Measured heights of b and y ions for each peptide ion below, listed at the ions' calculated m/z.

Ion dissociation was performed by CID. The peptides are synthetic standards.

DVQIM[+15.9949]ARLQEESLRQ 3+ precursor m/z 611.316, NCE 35
215.103	67	b(2)
252.150	4	y(4)++
303.178	49	y(2)
343.161	144	b(3)
381.193	17	y(6)++
415.713	107	b(7)++
416.262	107	y(3)
445.222	44	y(7)++
456.245	90	b(4)
472.255	47	b(8)++
501.764	39	y(8)++
503.294	109	y(4)
536.284	194	b(9)++
579.815	159	y(9)++
600.806	163	b(10)++
603.281	130	b(5)
615.333	7	y(10)++
632.336	113	y(5)
665.327	112	b(11)++
674.318	70	b(6)
688.851	674	y(11)++
708.843	102	b(12)++
745.393	541	y(12)++
761.379	184	y(6)
809.422	999	y(13)++
830.419	64	b(7)
843.436	530	b(14)++
858.957	14	y(14)++
889.437	50	y(7)
943.503	27	b(8)
1002.521	34	y(8)
1071.562	23	b(9)
1158.623	1	y(9)
1200.604	5	b(10)
1229.660	1	y(10)

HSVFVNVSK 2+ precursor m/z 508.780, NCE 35
147.113	28	y(1)
225.098	582	b(2)
234.145	290	y(2)
236.121	1	b(4)++
285.655	21	b(5)++
324.167	120	b(3)
333.213	85	y(3)
342.677	19	b(6)++
392.211	32	b(7)++
396.734	1	y(7)++
435.727	50	b(8)++
440.250	3	y(8)++
447.256	125	y(4)
471.235	104	b(4)
546.325	126	y(5)
570.303	107	b(5)
684.346	249	b(6)
693.393	551	y(6)
783.415	267	b(7)
792.461	999	y(7)
870.447	166	b(8)
879.493	905	y(8)

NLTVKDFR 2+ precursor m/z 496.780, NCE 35
175.119	10	y(1)
228.134	41	b(2)
283.158	2	y(4)++
322.187	999	y(2)
329.182	19	b(3)
332.692	2	y(5)++
336.190	1	b(6)++
383.216	92	y(6)++
428.250	8	b(4)
437.214	31	y(3)
439.758	25	y(7)++
556.345	12	b(5)
565.309	58	y(4)
664.378	69	y(5)
671.372	842	b(6)
765.425	149	y(6)
818.441	4	b(7)
878.509	1	y(7)

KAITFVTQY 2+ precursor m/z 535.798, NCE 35
182.081	315	y(1)
200.139	11	b(2)
207.639	1	b(4)++
281.173	3	b(5)++
310.140	162	y(2)
313.223	196	b(3)
330.708	13	b(6)++
381.231	62	b(7)++
411.187	525	y(3)
414.271	164	b(4)
445.261	184	b(8)++
510.256	235	y(4)
561.340	334	b(5)
657.324	136	y(5)
660.408	999	b(6)
758.372	212	y(6)
761.456	341	b(7)
871.456	30	y(7)
889.514	895	b(8)
942.493	3	y(8)

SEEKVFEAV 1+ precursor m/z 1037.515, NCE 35
318.166	3	y(3)
346.124	46	b(3)
465.234	3	y(4)
474.219	138	b(4)
564.303	10	y(5)
573.288	517	b(5)
692.398	121	y(6)
720.356	339	b(6)
821.440	265	y(7)
849.399	723	b(7)
920.436	999	b(8)
950.483	3	y(8)

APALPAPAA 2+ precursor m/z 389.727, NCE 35
161.092	92	y(2)
169.097	89	b(2)
240.134	64	b(3)
258.145	532	y(3)
329.182	101	y(4)
353.218	999	b(4)
426.235	637	y(5)
450.271	89	b(5)
521.308	799	b(6)
539.319	836	y(6)
610.356	54	y(7)
618.361	131	b(7)
689.398	868	b(8)
707.409	125	y(8)

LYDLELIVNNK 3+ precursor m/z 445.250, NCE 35
131.081	12	y(2)++
147.113	137	y(1)
188.103	9	y(3)++
261.156	291	y(2)
277.155	248	b(2)
294.179	29	y(5)++
375.199	92	y(3)
392.182	709	b(3)
415.243	59	y(7)++
471.785	95	y(8)++
474.267	102	y(4)
505.266	36	b(4)
529.298	999	y(9)++
587.351	166	y(5)
610.830	734	y(10)++
634.308	48	b(5)
700.435	17	y(6)
747.392	4	b(6)
829.478	3	y(7)
959.545	1	b(8)

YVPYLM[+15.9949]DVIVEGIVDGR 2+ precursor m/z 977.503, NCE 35
347.167	141	y(3)
360.192	9	b(3)
446.236	271	y(4)
479.272	5	y(9)++
523.255	31	b(4)
559.320	76	y(5)
586.320	13	y(11)++
616.341	683	y(6)
636.339	324	b(5)
659.837	13	y(12)++
716.379	93	y(13)++
745.384	753	y(7)
783.375	129	b(6)
844.452	999	y(8)
895.971	50	y(16)++
898.401	100	b(7)
957.536	824	y(9)
997.470	201	b(8)
1056.605	284	y(10)
1110.554	414	b(9)
1171.632	369	y(11)
1209.622	376	b(10)
1318.667	500	y(12)
1338.665	256	b(11)
1395.687	54	b(12)
1431.751	259	y(13)
1508.771	180	b(13)
1594.815	56	y(14)
1607.839	101	b(14)
1691.867	212	y(15)
1722.866	47	b(15)
1779.887	12	b(16)

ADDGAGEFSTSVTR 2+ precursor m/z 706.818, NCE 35
276.167	121	y(2)
302.098	40	b(3)
359.120	56	b(4)
375.235	78	y(3)
399.211	2	y(7)++
430.157	227	b(5)
462.267	239	y(4)
487.178	47	b(6)
492.243	4	y(9)++
556.273	53	y(11)++
563.315	235	y(5)
613.786	285	y(12)++
616.221	314	b(7)
650.347	602	y(6)
671.299	26	y(13)++
763.289	259	b(8)
797.415	940	y(7)
850.321	92	b(9)
926.458	219	y(8)
951.369	72	b(10)
983.479	999	y(9)
1038.401	35	b(11)
1054.516	100	y(10)
1111.538	89	y(11)
1137.469	62	b(12)
1226.565	15	y(12)
1238.517	33	b(13)
1341.592	1	y(13)

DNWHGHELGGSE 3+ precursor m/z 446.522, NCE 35
148.060	281	y(1)
230.077	17	b(2)
235.092	108	y(2)
277.111	13	b(4)++
292.114	90	y(3)
305.622	4	b(5)++
349.135	30	y(4)
364.664	72	y(7)++
374.152	42	b(6)++
393.175	211	y(8)++
416.156	23	b(3)
461.704	13	y(9)++
462.219	8	y(5)
495.215	27	b(8)++
523.726	34	b(9)++
552.236	416	b(10)++
553.215	43	b(4)
554.744	77	y(10)++
591.262	13	y(6)
595.752	999	b(11)++
610.237	13	b(5)
728.321	28	y(7)
747.296	8	b(6)
785.342	1	y(8)
876.338	2	b(7)
922.401	1	y(9)
989.422	1	b(8)
1046.444	1	b(9)

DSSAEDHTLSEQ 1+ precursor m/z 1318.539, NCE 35
476.235	36	y(4)
490.178	20	b(5)
577.283	39	y(5)
605.205	47	b(6)
714.342	746	y(6)
742.264	594	b(7)
829.369	208	y(7)
843.312	999	b(8)
956.396	874	b(9)
958.411	183	y(8)
1029.448	55	y(9)
1043.428	334	b(10)
1116.480	86	y(10)
1172.470	529	b(11)
1203.512	180	y(11)

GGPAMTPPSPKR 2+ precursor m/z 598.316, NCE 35
175.119	20	y(1)
212.103	28	b(3)
283.140	55	b(4)
303.214	4	y(2)
341.206	26	y(6)++
391.730	13	y(7)++
400.267	44	y(3)
414.181	119	b(5)
457.250	68	y(8)++
487.299	36	y(4)
492.768	25	y(9)++
511.260	19	b(11)++
515.228	169	b(6)
541.295	250	y(10)++
569.805	314	y(11)++
584.352	65	y(5)
612.281	6	b(7)
681.404	999	y(6)
709.334	13	b(8)
782.452	411	y(7)
796.366	33	b(9)
893.419	4	b(10)
913.492	141	y(8)
984.530	55	y(9)
1021.514	44	b(11)
1081.582	1	y(10)
1138.604	1	y(11)